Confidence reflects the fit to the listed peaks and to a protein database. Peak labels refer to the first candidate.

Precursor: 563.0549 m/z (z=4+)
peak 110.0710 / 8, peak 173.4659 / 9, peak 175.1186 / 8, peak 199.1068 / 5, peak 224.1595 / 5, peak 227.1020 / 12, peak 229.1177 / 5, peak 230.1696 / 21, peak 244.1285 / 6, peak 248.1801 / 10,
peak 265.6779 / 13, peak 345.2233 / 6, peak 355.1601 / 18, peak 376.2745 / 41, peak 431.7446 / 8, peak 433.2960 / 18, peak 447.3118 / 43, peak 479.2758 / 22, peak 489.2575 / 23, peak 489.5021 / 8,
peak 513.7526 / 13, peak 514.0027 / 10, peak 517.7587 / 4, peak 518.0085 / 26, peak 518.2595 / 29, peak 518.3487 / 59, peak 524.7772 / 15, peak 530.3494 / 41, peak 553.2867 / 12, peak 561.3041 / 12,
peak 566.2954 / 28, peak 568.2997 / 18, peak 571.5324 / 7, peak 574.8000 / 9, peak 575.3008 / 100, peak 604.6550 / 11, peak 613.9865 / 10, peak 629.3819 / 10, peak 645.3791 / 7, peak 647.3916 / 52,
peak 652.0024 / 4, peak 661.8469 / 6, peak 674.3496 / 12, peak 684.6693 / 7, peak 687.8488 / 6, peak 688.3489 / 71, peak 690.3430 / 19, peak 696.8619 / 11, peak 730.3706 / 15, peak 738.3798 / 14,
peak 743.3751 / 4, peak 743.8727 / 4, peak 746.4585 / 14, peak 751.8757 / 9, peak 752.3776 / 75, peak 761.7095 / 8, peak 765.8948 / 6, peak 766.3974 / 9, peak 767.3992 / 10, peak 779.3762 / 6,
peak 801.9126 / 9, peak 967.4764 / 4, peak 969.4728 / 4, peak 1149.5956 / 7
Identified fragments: 376.2745 y(1) +K(+229.16) | 447.3118 y(2) +A | 224.1595 y(2)++ | 518.3487 y(3) +A | 647.3916 y(4) +E | 746.4585 y(5) +V | 751.8757 y(12)++ | 431.7446 b(3)++ +(+229.16)-C(+57.02)K(+229.16)D | 489.2575 b(4)++ +D | 524.7772 b(5)++ +A | 1149.5956 b(6) +T | 575.3008 b(6)++ | 688.3489 b(8)++ +PE | 752.3776 b(9)++ +Q | 801.9126 b(10)++ +V | 629.3819 y(4)-H2O | 566.2954 b(6)-H2O++ | 743.3751 b(9)-H2O++ | 199.1068 int. TP | 227.1020 int. PE | 229.1177 int. VE | 355.1601 int. PEQ | 230.1696 intact tag | 743.8727 b(9)-H2O++ isotope
Candidate: (+229.16)-C(+57.02)K(+229.16)DDATPEQVEAAK(+229.16)
Estimated confidence: secure
Close rivals: none in contention
Mods: a TMT 6/10/11-plex tag on the N-terminus, carbamidomethylation on C1, a TMT 6/10/11-plex tag on K2 and a TMT 6/10/11-plex tag on K14
Calculated mass: 2248.1978 Da
Precursor mass error: -3.2 ppm
Explained intensity: 58%
Bond coverage: 11 of 13
Species: Chaetomium thermophilum
Neutral mass: 2248.190 Da

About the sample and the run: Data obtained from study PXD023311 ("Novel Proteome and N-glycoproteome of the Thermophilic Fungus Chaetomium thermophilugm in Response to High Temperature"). Origin (species): Thermochaetoides thermophila. The sample: strain: CGMCC 3.17990; material: mycelium; medium: CCM medium; time: 3 days growth; temperature: 30, 50 and 55 °C mixed in one TMT set; fraction: 6. For digestion, trypsin was used. The peptide ions were fragmented by HCD; the mass spectrometer was Q Exactive Plus.